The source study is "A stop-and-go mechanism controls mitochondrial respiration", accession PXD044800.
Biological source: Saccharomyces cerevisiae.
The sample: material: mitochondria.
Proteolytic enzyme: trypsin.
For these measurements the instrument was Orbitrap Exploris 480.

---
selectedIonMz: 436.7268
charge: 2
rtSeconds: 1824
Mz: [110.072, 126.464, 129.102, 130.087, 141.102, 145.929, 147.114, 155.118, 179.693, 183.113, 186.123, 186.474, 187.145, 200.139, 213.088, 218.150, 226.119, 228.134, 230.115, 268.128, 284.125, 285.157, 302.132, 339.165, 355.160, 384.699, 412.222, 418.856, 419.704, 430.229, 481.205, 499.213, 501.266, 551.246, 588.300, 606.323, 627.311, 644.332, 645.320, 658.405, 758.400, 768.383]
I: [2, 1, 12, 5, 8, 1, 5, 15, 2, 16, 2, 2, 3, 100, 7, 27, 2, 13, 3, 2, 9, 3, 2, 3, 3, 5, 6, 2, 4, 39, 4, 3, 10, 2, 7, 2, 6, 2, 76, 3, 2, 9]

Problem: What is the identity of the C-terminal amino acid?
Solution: Lysine [K].

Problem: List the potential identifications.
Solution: NIGSAPN(deam)AK (confidence 98%)

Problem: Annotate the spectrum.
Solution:
147.11 → y1
218.15 → y2
430.23 → y4
501.27 → y5
588.30 → y6
645.32 → y7
758.40 → y8
228.13 → b2
285.16 → b3
129.10 → y1-H2O
130.09 → y1-NH3
412.22 → y4-H2O
627.31 → y7-H2O
268.13 → b3-NH3
355.16 → b4-NH3
200.14 → a2
213.09 → int(PN(deam))
284.13 → int(APN(deam))

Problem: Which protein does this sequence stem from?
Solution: ATP synthase subunit f, mitochondrial (ATP17, Q06405), residues 20 to 28.

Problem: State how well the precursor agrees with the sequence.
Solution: Theoretical m/z 436.7272; mass error -1.0 ppm.

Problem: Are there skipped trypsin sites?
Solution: No missed sites.

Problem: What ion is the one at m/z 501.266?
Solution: The ion at m/z 501.266 is y5, corresponding to the last 5 residues (APNAK), charge 1+.